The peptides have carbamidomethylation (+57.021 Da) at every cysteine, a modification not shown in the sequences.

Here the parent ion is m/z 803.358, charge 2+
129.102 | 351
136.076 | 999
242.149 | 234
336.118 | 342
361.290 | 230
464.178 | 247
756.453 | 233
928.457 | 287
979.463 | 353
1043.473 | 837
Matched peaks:
| m/z | ion |
|---|---|
| 129.102 | y1-H2O |
| 136.076 | immonium Y |
| 336.118 | b3 |
| 464.178 | b4 |
| 928.457 | y8 |
| 1043.473 | y9 |
Possible peptides:
1. YGDQVDTYGEM[+15.9949]AIK (0.90)
Modified residues: oxidation on M11 | Theoretical neutral mass: 1604.7028 Da | Explained intensity: 74% | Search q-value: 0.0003 | Taxon: Solanum lycopersicum

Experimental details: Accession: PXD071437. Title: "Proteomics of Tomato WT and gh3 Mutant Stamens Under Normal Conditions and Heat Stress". Source species: Solanum lycopersicum. Experimental condition: strain: Micro-Tom; material: stamens from 10 mm floral buds. Proteins were subjected to digestion with trypsin. Note that the instrument was Q Exactive.